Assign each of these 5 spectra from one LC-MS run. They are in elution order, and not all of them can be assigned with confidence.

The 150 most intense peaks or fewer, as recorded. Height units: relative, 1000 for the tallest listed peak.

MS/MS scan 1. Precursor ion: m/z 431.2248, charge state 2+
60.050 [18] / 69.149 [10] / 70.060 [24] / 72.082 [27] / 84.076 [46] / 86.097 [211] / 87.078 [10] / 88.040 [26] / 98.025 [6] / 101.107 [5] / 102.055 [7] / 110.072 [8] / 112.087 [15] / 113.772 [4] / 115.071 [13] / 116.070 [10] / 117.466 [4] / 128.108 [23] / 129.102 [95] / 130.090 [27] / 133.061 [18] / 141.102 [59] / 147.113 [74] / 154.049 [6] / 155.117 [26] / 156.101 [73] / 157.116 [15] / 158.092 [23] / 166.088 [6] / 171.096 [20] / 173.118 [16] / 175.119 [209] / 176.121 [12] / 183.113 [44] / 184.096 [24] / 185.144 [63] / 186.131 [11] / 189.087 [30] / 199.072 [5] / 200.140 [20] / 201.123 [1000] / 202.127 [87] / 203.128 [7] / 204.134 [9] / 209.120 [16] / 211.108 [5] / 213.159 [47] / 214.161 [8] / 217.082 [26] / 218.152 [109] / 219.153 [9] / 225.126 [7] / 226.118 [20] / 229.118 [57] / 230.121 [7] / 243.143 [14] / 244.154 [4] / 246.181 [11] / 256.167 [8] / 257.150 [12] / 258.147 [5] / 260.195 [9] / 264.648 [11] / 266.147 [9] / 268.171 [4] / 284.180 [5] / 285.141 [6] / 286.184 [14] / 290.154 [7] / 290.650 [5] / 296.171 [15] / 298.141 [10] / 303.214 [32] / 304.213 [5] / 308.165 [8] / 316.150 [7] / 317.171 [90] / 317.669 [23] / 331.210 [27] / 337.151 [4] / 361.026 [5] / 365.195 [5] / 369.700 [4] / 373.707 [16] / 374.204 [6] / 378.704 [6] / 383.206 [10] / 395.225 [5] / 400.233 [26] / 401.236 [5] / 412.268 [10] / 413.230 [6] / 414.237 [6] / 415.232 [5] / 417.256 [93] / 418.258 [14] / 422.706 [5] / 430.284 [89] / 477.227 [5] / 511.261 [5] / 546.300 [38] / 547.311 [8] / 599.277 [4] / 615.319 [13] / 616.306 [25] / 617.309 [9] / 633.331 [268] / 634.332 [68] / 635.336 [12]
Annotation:
175.119  y1 +R
303.214  y2 +K
417.256  y3 +N
546.300  y4 +E
633.331  y5 +S
317.171  y5^2+
373.707  y6^2+ +I
229.118  b2 +DI
316.150  b3 +S
158.092  y1-NH3
286.184  y2-NH3
400.233  y3-NH3
264.648  y4-H2O^2+
615.319  y5-H2O
616.306  y5-NH3
308.165  y5-H2O^2+
365.195  y6-NH3^2+
211.108  b2-H2O
298.141  b3-H2O
88.040  a1
201.123  a2
422.706  p-NH3^2+
189.087  internal SE-CO
199.072  internal SE-H2O
217.082  internal SE
243.143  internal NK
86.097  L/I immonium
101.107  K immonium
102.055  E immonium
112.087  R-NH3 immonium
176.121  y1 13C
202.127  a2 13C
203.128  a2 13C2
230.121  b2 13C
401.236  y3-NH3 13C
418.258  y3 13C
617.309  y5-NH3 13C
634.332  y5 13C
635.336  y5 13C2
Peptide call: DISENKR 95%
Elemental formula: C34H60N12O14; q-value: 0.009; Protein match: Heat shock cognate 71 kDa protein (Hspa8, P63017); Protein positions: 252-258; Neutral mass: 860.435 Da

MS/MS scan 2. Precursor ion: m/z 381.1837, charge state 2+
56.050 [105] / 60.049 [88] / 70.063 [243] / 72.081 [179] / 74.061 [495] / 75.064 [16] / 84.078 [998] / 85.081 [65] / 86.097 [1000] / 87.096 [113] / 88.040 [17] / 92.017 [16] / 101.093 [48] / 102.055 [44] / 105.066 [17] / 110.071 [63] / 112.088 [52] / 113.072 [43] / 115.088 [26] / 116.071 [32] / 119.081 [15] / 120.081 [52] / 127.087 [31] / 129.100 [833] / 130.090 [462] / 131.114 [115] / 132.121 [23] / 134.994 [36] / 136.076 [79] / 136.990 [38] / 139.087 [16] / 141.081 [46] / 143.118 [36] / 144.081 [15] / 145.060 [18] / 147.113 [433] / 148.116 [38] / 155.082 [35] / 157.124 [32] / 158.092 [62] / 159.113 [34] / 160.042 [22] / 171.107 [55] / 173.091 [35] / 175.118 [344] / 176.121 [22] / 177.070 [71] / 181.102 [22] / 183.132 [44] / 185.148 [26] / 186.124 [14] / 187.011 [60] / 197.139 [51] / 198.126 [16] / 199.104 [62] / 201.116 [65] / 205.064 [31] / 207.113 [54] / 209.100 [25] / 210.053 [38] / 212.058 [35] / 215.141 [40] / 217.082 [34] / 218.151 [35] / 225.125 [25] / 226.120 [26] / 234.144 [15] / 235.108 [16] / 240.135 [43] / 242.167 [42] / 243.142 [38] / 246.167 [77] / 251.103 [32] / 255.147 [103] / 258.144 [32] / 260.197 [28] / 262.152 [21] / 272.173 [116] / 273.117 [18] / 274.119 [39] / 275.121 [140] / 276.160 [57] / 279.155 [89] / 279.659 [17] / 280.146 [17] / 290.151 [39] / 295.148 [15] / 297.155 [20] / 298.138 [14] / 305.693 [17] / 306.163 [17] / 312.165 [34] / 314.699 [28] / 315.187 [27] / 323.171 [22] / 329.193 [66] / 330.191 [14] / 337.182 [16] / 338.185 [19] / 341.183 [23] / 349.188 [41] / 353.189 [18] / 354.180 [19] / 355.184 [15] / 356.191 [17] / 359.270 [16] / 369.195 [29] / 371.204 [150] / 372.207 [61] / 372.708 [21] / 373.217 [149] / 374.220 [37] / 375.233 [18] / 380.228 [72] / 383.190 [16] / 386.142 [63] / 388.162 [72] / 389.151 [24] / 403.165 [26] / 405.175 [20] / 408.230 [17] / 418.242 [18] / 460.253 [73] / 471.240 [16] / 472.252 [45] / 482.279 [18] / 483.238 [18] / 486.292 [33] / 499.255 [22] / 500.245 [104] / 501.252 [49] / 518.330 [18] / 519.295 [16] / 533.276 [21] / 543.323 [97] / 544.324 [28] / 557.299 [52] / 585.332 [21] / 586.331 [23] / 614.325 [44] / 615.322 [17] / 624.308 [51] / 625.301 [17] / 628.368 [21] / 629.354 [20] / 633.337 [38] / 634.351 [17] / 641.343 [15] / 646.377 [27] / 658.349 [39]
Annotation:
175.118  y1 +R
290.151  y2 +D
460.253  y4 +GI
557.299  y5 +P
279.155  y5^2+
614.325  y6 +G
205.064  b2 +M[Oxidation]G
158.092  y1-NH3
273.117  y2-NH3
177.070  a2
274.119  a3
383.190  internal PGID
70.063  P immonium
86.097  L/I immonium
88.040  D immonium
112.088  R-NH3 immonium
176.121  y1 13C
279.659  y5^2+ 13C
Peptide call: M[Oxidation]GPGIDR 45% / M[Oxidation]GPGVER 15%
The fragments do not clearly separate these candidates.
Neutral mass: 760.353 Da

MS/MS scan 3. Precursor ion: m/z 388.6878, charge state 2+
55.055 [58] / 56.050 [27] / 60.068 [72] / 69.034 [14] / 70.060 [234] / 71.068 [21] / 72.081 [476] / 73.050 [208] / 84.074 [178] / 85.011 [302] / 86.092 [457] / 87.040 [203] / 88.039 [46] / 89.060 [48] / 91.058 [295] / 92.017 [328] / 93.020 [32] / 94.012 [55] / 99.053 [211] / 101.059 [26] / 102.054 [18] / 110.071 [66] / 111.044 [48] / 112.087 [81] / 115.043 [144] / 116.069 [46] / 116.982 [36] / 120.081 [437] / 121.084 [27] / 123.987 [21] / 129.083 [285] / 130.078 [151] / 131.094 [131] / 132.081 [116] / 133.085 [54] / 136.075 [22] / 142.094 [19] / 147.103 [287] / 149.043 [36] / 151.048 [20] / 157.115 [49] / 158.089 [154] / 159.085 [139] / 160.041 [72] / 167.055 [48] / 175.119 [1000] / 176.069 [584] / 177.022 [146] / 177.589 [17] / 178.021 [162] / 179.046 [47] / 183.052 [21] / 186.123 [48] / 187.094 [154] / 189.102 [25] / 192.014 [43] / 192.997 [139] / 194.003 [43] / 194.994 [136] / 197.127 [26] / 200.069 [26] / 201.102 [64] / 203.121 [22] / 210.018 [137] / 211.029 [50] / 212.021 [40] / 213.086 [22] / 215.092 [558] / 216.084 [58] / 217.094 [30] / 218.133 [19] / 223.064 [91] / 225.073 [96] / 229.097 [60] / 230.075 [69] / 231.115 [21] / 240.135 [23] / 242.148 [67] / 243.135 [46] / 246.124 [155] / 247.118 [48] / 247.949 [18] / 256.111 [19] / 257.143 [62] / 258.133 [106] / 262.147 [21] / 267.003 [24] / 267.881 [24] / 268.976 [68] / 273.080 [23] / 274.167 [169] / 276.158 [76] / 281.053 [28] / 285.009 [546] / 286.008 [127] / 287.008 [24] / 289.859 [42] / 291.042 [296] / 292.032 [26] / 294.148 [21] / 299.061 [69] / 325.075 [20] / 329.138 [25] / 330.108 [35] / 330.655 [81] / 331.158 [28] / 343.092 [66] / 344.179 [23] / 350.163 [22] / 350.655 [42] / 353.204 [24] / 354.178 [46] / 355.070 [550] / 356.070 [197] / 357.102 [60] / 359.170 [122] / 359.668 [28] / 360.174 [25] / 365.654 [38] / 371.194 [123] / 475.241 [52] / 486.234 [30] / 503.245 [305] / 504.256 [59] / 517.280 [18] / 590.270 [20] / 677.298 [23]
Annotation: none
Peptide call: no confident match
Neutral mass: 775.361 Da

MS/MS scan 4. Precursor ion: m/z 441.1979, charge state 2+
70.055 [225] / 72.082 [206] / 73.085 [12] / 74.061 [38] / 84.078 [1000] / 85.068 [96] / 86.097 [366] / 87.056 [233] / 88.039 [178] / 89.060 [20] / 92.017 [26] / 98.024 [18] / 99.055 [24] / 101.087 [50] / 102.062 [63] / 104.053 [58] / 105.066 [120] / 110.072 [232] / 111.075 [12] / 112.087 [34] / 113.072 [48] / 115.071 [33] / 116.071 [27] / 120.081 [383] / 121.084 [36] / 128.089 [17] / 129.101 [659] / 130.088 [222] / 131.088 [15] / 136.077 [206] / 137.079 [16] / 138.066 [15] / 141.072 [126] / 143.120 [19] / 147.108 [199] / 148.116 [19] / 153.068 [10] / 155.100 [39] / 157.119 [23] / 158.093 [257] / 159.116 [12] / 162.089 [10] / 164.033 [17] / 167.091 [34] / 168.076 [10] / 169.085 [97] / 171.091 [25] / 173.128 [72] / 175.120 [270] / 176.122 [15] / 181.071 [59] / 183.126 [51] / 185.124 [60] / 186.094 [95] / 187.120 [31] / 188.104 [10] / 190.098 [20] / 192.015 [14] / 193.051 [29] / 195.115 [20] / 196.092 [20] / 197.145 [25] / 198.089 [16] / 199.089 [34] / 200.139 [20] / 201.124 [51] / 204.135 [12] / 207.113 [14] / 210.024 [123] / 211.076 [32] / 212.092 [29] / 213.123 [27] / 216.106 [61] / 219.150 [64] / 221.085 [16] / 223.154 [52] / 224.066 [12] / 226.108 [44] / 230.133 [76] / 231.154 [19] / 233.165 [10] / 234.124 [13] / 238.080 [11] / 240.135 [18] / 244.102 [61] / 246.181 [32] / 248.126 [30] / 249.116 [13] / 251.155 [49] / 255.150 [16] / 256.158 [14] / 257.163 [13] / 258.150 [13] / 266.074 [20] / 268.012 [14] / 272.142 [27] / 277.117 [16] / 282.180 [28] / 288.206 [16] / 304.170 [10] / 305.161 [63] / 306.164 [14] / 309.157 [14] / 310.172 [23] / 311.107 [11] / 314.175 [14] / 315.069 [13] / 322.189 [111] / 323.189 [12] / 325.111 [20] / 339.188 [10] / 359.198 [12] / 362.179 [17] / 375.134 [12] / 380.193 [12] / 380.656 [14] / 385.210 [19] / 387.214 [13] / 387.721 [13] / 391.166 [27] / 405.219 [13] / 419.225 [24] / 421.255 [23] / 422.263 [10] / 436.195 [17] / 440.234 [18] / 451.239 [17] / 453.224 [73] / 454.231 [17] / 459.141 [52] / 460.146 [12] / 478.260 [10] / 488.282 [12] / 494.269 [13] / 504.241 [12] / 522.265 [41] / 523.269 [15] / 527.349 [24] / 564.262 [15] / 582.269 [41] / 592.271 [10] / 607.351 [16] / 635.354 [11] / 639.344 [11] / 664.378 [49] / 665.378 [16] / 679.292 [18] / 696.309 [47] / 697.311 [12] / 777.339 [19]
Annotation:
175.120  y1 +R
322.189  y2 +F
453.224  y3 +M
582.269  y4 +E
696.309  y5 +N
305.161  y2-NH3
436.195  y3-NH3
564.262  y4-H2O
679.292  y5-NH3
168.076  b2-H2O
87.056  a1
158.093  a2
104.053  M immonium
112.087  R-NH3 immonium
120.081  F immonium
121.084  F immonium 13C
176.122  y1 13C
306.164  y2-NH3 13C
454.231  y3 13C
697.311  y5 13C
Peptide call: NANEMFR 75%
Neutral mass: 880.381 Da

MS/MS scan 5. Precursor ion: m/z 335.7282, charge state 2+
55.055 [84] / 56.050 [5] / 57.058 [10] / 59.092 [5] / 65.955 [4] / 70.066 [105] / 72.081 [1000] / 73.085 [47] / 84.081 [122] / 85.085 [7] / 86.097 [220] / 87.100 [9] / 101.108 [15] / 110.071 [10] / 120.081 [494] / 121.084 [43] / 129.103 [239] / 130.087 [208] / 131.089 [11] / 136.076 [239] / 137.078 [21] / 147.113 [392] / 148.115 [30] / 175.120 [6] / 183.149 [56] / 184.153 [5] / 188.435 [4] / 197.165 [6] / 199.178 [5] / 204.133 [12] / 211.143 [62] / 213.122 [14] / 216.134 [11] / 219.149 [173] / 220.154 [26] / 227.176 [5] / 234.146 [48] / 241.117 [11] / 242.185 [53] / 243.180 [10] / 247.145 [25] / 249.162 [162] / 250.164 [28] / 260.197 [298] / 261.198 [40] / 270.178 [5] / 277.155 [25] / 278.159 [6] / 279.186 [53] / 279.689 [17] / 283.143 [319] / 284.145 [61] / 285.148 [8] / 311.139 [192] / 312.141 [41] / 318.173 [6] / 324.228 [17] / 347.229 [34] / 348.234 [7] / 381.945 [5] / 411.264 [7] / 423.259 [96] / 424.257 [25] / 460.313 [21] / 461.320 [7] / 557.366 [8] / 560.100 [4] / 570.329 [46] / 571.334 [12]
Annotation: none
Peptide call: no confident match
Neutral mass: 669.442 Da

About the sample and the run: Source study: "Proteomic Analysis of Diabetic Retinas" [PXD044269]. The sample analysed here came from Mus musculus. The study asks how diabetes changes the retinal proteome and O-glycoproteome in mice. Retinas from streptozotocin-induced diabetic and vehicle-treated control mice were taken 12 weeks after injection and analysed by global GeLC-MS/MS proteomics, with a separate O-glycan enriched workflow. Retina lysates in T-PER, SDS-PAGE with lanes cut into 3 fractions, in-gel trypsin digestion; nano-LC on a C18 column coupled to a Q Exactive HF-X, top-18 data-dependent MS2. The protease used was trypsin.